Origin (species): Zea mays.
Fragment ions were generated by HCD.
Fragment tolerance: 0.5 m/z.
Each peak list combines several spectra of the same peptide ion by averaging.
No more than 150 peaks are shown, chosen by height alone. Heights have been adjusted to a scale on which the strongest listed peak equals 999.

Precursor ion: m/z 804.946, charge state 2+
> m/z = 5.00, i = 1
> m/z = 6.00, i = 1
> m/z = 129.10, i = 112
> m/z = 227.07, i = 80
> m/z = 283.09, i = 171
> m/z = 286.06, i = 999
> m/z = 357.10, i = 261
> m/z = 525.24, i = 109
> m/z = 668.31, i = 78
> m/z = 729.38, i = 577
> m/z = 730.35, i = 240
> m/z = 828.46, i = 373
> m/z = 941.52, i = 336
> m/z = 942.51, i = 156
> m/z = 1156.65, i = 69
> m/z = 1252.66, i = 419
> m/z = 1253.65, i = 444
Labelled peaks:
729.38: y7+
828.46: y8+ +V
941.52: y9+ +L
1252.66: y12+ +PDV
286.06: b3+ +DLG
357.10: b4+ +A
668.31: b7+ +PDV
129.10: y1-H2O+
730.35: y7+ 13C
942.51: y9+ 13C
Potential peptides:
- DLGAPDVLVVPADVTK (confidence 0.90)
Elemental formula: C72H121N17O24 | Calculated mass: 1607.8770 Da